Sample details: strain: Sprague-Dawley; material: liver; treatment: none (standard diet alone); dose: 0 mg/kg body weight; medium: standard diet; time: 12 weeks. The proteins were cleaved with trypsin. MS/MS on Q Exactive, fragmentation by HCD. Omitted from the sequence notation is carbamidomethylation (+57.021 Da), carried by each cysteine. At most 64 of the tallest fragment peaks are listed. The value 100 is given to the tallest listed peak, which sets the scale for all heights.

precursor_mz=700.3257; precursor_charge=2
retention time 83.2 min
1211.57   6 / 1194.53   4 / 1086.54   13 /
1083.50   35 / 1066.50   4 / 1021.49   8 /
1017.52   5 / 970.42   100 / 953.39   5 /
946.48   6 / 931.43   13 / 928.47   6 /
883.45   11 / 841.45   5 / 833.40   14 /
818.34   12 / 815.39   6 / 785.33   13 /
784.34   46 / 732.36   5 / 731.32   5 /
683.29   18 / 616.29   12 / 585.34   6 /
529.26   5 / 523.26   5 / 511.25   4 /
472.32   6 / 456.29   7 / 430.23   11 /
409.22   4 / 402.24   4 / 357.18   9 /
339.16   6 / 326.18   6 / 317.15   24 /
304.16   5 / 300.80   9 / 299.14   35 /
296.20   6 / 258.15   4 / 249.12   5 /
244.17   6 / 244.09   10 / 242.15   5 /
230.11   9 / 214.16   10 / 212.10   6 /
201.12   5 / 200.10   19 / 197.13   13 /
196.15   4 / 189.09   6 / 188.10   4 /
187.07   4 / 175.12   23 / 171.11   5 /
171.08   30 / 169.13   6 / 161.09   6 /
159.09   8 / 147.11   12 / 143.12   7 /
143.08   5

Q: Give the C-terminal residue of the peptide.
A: It is arginine (R).

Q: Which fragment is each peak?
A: y1 = 175.12 | y3 = 409.22 | y4 = 523.26 | y5 = 683.29 | y6 = 784.34 | y7 = 970.42 | y8 = 1083.50 | y9 = 1211.57 | b2 = 189.09 | b3 = 317.15 | b4 = 430.23 | y7-NH3 = 953.39 | y9-NH3 = 1194.53 | b2-H2O = 171.08 | b3-H2O = 299.14 | a2 = 161.09 | a4 = 402.24 | int(TQ-H2O) = 212.10 | int(QI-CO) = 214.16 | int(TQ) = 230.11 | int(QI) = 242.15 | imm(W) = 159.09

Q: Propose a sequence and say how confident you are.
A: STQIWTCNSFR 99%
Looks chimeric with: VPVVTQGSDAQALTQDDGVAK/3 at m/z 700.36, with y1 = 147.11 | b2 = 197.13 | b3 = 296.20 | y8 = 833.40 | b9 = 883.45 | y9 = 946.48 | y10 = 1017.52